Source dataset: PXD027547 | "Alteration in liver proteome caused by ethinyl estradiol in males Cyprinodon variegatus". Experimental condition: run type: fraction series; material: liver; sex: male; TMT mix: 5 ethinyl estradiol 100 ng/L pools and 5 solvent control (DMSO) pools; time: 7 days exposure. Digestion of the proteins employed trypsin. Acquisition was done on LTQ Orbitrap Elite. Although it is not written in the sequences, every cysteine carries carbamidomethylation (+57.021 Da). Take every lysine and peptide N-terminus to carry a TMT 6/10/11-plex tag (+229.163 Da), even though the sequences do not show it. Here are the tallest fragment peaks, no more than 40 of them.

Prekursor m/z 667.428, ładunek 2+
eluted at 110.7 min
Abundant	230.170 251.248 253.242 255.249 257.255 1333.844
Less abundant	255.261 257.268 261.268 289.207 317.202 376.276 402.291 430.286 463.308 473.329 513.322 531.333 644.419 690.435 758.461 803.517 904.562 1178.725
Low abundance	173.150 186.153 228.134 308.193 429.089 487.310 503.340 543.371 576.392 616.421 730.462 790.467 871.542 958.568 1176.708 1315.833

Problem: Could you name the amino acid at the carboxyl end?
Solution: Lysine, symbol K.

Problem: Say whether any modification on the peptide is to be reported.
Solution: None.

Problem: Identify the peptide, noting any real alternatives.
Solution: SLTINISK [confident]

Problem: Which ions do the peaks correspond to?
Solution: 230.170 [whole tag]; 1333.844 [precursor]; 531.333 [b3]; 317.202 [b1]; 758.461 [b5]; 430.286 [b2]; 463.308 [y2]; 690.435 [y4]; 376.276 [y1]; 402.291 [a2]; 644.419 [b4]; 289.207 [a1]; 803.517 [y5]; 904.562 [y6]; 513.322 [b3-H2O]; 576.392 [y3]; 616.421 [a4]; 871.542 [b6]; 503.340 [a3]; 958.568 [b7]; 730.462 [a5]

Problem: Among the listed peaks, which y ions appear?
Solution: y1, y2, y3, y4, y5 and y6.

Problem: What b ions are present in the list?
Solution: b1, b2, b3, b4, b5, b6 and b7.

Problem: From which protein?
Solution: Flavin-containing monooxygenase (A0A3Q2G010), residues 50 to 57.

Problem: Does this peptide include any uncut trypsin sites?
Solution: None.